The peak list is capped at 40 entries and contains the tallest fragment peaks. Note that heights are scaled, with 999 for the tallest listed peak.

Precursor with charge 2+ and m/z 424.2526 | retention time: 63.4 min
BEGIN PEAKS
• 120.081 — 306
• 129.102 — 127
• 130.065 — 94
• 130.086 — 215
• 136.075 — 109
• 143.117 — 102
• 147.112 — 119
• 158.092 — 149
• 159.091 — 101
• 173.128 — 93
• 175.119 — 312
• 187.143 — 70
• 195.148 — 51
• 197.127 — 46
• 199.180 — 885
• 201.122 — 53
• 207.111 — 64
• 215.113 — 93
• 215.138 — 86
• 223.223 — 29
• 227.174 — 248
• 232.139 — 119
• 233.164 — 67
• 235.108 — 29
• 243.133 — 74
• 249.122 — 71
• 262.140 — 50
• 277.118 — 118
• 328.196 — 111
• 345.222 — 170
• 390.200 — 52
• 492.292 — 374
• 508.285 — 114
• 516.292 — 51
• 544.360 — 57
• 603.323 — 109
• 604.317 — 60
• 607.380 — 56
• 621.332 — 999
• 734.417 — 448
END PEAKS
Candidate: LLEFIGR
P(correct): 0.95
Close rivals: none in contention
Modifications: none; Molecular formula: C40H66N10O10; Error: -6.7 ppm; Share of listed intensity explained: 73%
Matched peaks:
| m/z | ion |
|---|---|
| 120.081 | F immonium |
| 158.092 | y(1)-NH3 |
| 175.119 | y(1) |
| 199.180 | a(2) |
| 215.113 | y(2)-NH3 |
| 215.138 | internal-LE-CO |
| 227.174 | b(2) |
| 232.139 | y(2) |
| 243.133 | internal-LE |
| 249.122 | internal-EF-CO |
| 277.118 | internal-EF |
| 328.196 | y(3)-NH3 |
| 345.222 | y(3) |
| 390.200 | internal-LEF |
| 492.292 | y(4) |
| 603.323 | y(5)-H2O |
| 621.332 | y(5) |
| 734.417 | y(6) |

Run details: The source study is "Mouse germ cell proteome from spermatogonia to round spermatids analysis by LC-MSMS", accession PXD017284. The sample analysed here came from Mus musculus. Recorded for this sample: material: male germ cells; fraction: fraction 5. The sample was digested using trypsin. Instrument = Q Exactive HF; fragmentation = HCD.